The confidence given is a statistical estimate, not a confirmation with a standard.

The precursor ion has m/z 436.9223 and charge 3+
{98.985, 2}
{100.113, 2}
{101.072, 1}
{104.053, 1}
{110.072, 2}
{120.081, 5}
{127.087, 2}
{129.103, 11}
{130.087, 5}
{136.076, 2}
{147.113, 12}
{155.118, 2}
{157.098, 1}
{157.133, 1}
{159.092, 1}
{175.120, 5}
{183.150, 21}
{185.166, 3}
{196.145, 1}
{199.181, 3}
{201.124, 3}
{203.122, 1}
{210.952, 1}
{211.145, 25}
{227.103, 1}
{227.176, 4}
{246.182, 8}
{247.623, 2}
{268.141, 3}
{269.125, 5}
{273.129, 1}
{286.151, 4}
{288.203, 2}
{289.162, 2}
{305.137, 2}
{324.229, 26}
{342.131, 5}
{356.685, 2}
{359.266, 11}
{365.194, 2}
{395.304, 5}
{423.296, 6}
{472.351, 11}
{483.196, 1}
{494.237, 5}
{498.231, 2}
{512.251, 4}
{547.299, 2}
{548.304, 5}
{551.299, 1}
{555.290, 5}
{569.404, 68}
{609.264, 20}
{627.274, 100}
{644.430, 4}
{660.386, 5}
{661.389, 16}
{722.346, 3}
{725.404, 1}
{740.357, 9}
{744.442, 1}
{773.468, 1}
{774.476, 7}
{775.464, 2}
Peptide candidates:
1. ERPEDIPLLVK, probability 99%
Formula: C59H101N15O18
Precursor mass error: +0.1 ppm
Bond coverage: 8 of 10
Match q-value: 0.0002
Peak assignments:
{98.985, 2} ?
{100.113, 2} ?
{101.072, 1} ?
{104.053, 1} ?
{110.072, 2} ?
{120.081, 5} ?
{127.087, 2} ?
{129.103, 11} y1-H2O
{130.087, 5} y1-NH3
{136.076, 2} ?
{147.113, 12} y1
{155.118, 2} ?
{157.098, 1} ?
{157.133, 1} ?
{159.092, 1} ?
{175.120, 5} ?
{183.150, 21} int IP-CO
{185.166, 3} ?
{196.145, 1} ?
{199.181, 3} int LL-CO
{201.124, 3} ?
{203.122, 1} ?
{210.952, 1} ?
{211.145, 25} int IP
{227.103, 1} int PE
{227.176, 4} int LL
{246.182, 8} y2
{247.623, 2} b4-H2O(2+)
{268.141, 3} b2-H2O
{269.125, 5} b2-NH3
{273.129, 1} ?
{286.151, 4} b2
{288.203, 2} ?
{289.162, 2} ?
{305.137, 2} b5-H2O(2+)
{324.229, 26} int IPL
{342.131, 5} int PED
{356.685, 2} ?
{359.266, 11} y3
{365.194, 2} b3-H2O
{395.304, 5} ?
{423.296, 6} int PLLV
{472.351, 11} y4
{483.196, 1} ?
{494.237, 5} b4-H2O
{498.231, 2} int RPED
{512.251, 4} b4
{547.299, 2} ?
{548.304, 5} ?
{551.299, 1} ?
{555.290, 5} ?
{569.404, 68} y5
{609.264, 20} b5-H2O
{627.274, 100} b5
{644.430, 4} ?
{660.386, 5} ?
{661.389, 16} ?
{722.346, 3} b6-H2O
{725.404, 1} ?
{740.357, 9} b6
{744.442, 1} ?
{773.468, 1} ?
{774.476, 7} ?
{775.464, 2} ?

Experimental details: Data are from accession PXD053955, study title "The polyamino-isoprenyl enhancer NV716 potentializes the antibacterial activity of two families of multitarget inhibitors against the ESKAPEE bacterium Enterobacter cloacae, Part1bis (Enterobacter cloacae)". Organism(s): Enterobacter cloacae. Experimental condition: strain: ATCC 23355; material: cell lysate; extract: streptavidin enrichment of click-labelled proteins. Digestion was done with trypsin. The instrument in this experiment was Q Exactive Plus. The peak lists were processed by MaxQuant, which moves fragments of known charge to their 1+ m/z.